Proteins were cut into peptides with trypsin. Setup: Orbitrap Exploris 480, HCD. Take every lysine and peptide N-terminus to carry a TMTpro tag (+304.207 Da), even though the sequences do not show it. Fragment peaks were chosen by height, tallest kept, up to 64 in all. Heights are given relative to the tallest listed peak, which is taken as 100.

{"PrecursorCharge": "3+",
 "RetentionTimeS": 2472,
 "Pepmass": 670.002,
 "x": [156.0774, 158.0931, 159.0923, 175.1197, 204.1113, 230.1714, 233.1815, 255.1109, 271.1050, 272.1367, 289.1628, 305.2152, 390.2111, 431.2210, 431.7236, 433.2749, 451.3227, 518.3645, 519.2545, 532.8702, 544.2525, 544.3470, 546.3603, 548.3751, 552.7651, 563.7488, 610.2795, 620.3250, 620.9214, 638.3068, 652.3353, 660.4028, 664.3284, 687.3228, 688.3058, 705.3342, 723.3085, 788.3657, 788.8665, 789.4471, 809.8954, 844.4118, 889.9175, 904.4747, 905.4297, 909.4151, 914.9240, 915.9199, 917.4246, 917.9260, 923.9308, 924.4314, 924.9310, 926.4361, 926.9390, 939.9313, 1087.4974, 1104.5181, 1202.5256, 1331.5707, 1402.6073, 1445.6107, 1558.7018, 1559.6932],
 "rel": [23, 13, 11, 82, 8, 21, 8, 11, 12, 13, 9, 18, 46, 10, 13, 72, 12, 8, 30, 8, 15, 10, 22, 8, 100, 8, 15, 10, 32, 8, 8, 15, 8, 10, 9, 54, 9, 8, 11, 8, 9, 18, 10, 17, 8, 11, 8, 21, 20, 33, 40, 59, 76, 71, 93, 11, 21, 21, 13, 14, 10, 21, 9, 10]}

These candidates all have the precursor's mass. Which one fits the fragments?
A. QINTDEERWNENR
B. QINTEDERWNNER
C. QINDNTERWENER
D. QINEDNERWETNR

Select D (QINEDNERWETNR).

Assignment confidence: 0.99
Explained peaks:
175.1197	y1
289.1628	y2
390.2111	y3
519.2545	y4
705.3342	y5
431.2210	y6++
1104.5181	y8
552.7651	y8++
610.2795	y9++
788.3657	y12++
433.2749	b1
546.3603	b2
660.4028	b3
789.4471	b4
904.4747	b5
652.3353	b8++
809.8954	b10++
158.0931	y1-NH3
272.1367	y2-NH3
687.3228	y5-H2O
688.3058	y5-NH3
844.4118	y6-NH3
1087.4974	y8-NH3
544.2525	y8-NH3++
1202.5256	y9-NH3
1331.5707	y10-NH3
1445.6107	y11-NH3
723.3085	y11-NH3++
1558.7018	y12-NH3
518.3645	a2
664.3284	parent-NH3+++
159.0923	immonium W
305.2152	whole tag
788.8665	y12++ iso1
1559.6932	y12-NH3 iso1